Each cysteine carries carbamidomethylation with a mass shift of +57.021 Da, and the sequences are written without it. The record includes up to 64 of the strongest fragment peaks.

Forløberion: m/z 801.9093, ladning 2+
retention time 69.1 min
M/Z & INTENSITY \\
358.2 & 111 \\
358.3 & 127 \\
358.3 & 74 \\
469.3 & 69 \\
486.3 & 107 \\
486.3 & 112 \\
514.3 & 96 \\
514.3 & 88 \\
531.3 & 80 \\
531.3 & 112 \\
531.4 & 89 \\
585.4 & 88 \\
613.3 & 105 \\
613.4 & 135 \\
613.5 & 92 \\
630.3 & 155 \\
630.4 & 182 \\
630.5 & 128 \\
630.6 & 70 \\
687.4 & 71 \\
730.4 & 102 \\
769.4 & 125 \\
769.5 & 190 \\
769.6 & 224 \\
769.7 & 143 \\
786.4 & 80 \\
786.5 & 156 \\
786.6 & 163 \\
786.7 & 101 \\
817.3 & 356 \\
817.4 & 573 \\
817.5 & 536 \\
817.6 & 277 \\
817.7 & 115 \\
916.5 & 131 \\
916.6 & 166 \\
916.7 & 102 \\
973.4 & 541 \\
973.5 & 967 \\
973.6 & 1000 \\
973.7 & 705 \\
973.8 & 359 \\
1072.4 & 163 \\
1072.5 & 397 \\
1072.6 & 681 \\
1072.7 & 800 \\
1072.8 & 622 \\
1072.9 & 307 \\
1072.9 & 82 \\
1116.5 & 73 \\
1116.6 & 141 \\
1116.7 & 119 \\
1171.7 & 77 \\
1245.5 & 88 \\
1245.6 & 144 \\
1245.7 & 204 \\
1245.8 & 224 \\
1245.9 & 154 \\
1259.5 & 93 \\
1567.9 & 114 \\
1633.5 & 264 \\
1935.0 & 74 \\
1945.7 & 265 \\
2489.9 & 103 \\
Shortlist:
* LGFNVVGVSQDEPNK (very likely)
Precursor mass error: -0.6 ppm
Explained intensity: 30%
Bonds covered: 8 of 14
Specificity: one end was not made by the enzyme
Assignments: 358.3 = y3; 469.3 = y4-H2O; 514.3 = b5-NH3; 531.3 = b5; 585.4 = y5-NH3; 613.4 = b6-NH3; 630.4 = b6; 687.4 = b7; 730.4 = y6; 769.6 = b8-NH3; 786.6 = b8; 817.4 = y7; 916.6 = y8; 973.6 = y9; 1072.7 = y10; 1116.6 = b11; 1171.7 = y11; 1245.8 = b12

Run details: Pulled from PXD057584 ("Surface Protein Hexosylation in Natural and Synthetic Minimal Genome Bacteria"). The study covers Mycoplasmoides genitalium G37 and Mycoplasma mycoides subsp. capri str. GM12. Conditions of this sample: strain: JCVI-Syn3A; material: membrane-enriched cell fraction; genotype: synthetic minimal genome; medium: SP4 medium with 3 mg/mL maltose; time: stationary phase; extract: trypsin/Lys-C digest, C18 cleanup. The enzyme used for digestion was trypsin. What were the spectra measured on? LTQ Orbitrap Velos Pro. Expect fragment mass errors of up to 0.5 m/z.